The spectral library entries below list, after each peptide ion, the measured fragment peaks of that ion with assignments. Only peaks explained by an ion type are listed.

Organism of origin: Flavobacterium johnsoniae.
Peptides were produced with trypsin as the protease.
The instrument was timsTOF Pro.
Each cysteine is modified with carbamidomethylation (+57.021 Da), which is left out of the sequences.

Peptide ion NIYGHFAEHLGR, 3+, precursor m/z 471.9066
<peaks>
[285.136, 11] int HF
[482.277, 45] y4
[611.328, 43] y5
[682.366, 96] y6
[811.417, 11] y7-H2O
[829.438, 100] y7
[966.476, 82] y8
[1186.570, 45] y10
</peaks>
Confidence: 99%

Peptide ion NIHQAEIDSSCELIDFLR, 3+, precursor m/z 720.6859
<peaks>
[288.203, 5] y2
[435.272, 17] y3
[493.252, 7] b4
[550.300, 79] y4
[564.291, 10] b5
[663.385, 100] y5
[692.795, 22] b12^2
[776.470, 61] y6
[806.418, 32] b7
[887.502, 5] y7-H2O
[905.507, 50] y7
[921.445, 42] b8
[990.467, 21] b9-H2O
[1008.477, 35] b9
[1048.519, 9] y8-NH3
[1065.545, 50] y8
[1077.497, 35] b10-H2O
[1095.509, 23] b10
[1152.573, 17] y9
[1237.524, 14] b11-H2O
[1255.539, 13] b11
[1366.561, 13] b12-H2O
[1384.580, 7] b12
[1469.681, 11] a13
[1479.669, 9] b13-H2O
[1497.673, 33] b13
[1725.794, 8] b15
</peaks>
Confidence: 99%